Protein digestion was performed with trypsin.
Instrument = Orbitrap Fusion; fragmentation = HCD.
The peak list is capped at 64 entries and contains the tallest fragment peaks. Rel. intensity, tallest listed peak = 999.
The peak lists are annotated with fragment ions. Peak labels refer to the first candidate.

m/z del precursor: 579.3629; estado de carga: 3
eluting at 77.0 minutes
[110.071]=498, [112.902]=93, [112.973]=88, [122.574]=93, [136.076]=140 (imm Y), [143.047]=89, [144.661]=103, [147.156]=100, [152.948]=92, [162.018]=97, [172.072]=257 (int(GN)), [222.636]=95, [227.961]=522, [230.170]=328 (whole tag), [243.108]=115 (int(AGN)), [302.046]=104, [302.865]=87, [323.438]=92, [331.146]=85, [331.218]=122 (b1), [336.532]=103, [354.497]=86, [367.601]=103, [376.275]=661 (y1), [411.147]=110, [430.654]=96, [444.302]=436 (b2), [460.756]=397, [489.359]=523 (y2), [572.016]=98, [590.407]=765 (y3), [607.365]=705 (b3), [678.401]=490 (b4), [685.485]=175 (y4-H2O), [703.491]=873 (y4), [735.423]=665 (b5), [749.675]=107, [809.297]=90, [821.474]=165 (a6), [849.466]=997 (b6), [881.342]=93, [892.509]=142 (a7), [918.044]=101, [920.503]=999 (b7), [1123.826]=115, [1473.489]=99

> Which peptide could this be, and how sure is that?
{"[TMT6plex]-TIYAGNAILTLK[TMT6plex]": "almost certain"}

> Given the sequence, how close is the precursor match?
By calculation the m/z is 579.3623, which means an error of +1.1 ppm.

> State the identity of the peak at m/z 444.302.
The signal at m/z 444.302 is annotated b2: the first 2 residues (TI), charge 1+.

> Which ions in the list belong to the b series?
b1, b2, b3, b4, b5, b6 and b7.